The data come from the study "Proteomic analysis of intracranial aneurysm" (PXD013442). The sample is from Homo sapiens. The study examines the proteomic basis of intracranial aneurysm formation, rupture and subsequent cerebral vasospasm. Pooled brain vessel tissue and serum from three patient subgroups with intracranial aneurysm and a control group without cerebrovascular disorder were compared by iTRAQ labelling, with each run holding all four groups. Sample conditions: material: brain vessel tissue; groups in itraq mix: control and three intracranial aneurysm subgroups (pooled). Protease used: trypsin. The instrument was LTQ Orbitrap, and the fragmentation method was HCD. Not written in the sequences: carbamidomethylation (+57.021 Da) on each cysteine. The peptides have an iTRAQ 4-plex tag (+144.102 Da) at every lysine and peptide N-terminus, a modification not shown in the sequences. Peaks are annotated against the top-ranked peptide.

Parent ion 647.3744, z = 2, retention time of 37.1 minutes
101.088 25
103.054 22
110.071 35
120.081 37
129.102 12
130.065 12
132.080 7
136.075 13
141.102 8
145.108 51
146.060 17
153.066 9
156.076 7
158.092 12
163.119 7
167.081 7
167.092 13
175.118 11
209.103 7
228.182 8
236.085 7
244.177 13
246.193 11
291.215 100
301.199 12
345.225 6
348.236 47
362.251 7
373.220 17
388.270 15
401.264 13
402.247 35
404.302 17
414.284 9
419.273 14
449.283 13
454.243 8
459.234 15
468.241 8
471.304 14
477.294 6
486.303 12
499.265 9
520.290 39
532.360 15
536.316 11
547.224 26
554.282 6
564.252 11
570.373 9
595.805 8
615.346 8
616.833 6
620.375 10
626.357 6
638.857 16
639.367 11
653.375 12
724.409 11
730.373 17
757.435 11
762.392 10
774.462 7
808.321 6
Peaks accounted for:
120.081 → F immonium
145.108 → tag ion
291.215 → y1
401.264 → y2-H2O
402.247 → y2-NH3
419.273 → y2
520.290 → b3
532.360 → y3
638.857 → p-NH3 2+
757.435 → y5-NH3
762.392 → b5
774.462 → y5
Putative peptide: FLDQNLQK
Match probability: 98%
Elemental formula: C53[13C]6H96N14[15N]2O16
Precursor error: +0.8 ppm
Explained intensity: 35%
Protein match: Desmoplakin (DSP, P15924)
Residues: 1057-1064
Taxon: Homo sapiens
Precursor neutral mass: 1292.734 Da